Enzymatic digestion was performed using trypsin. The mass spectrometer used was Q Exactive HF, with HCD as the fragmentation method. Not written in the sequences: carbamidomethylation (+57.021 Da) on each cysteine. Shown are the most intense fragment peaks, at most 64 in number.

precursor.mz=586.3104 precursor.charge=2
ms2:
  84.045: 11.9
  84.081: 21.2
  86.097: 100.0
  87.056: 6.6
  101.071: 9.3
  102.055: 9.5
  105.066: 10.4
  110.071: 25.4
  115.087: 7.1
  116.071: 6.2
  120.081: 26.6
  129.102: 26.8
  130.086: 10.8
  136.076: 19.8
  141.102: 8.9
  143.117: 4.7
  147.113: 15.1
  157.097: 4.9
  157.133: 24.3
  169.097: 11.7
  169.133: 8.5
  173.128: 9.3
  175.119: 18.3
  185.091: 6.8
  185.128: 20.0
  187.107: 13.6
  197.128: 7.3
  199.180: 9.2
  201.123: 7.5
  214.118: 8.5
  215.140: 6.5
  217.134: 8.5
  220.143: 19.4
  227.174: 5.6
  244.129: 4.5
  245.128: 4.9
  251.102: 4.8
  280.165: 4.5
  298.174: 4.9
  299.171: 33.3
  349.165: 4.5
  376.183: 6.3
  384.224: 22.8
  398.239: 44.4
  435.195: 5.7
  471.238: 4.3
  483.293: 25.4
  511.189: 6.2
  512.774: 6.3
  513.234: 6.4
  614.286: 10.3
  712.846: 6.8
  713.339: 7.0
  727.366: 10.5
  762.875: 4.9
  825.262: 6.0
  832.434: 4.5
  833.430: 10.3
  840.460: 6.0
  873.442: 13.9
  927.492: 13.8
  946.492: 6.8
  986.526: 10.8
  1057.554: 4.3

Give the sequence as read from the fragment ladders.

Given a precursor m/z of 586.3104 and a charge of 2+, the neutral mass equals 1170.606 Da.

y series (read from the C-terminus; start 19.018, water plus a proton):
y1 147.113: +128.095 = K
y3 376.183: +229.070 = a gap, perhaps D + N
y4 513.234: +137.051 = H
y5 614.286: +101.052 = T
y6 727.366: +113.080 = L/I
y7 840.460: +113.094 = L/I
y8 927.492: +87.032 = S
Difference between MH+ and the last y ion: 244.12 = a gap, perhaps F + P, or L/I + M

These steps get as far as [gap 244.12]SLLTH[gap 229.070]K, leaving the gaps open. L is written for L/I.

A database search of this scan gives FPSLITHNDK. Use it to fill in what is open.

244.12: FP, 244.121 by calculation
229.070: ND, 229.070 by calculation
Peptide mass: 1170.603 Da (calculated).

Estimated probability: 99%
Matched peaks: 84.081 (Imm-K-NH3) | 86.097 (Imm-L/I) | 87.056 (Imm-N) | 110.071 (Imm-H) | 120.081 (Imm-F) | 129.102 (y1-H2O) | 130.086 (y1-NH3) | 147.113 (y1) | 217.134 (a2) | 244.129 (y2-H2O) | 245.128 (b2) | 280.165 (internal PSL-H2O) | 298.174 (internal PSL) | 376.183 (y3) | 512.774 (y9++) | 513.234 (y4) | 614.286 (y5) | 727.366 (y6) | 840.460 (y7) | 927.492 (y8)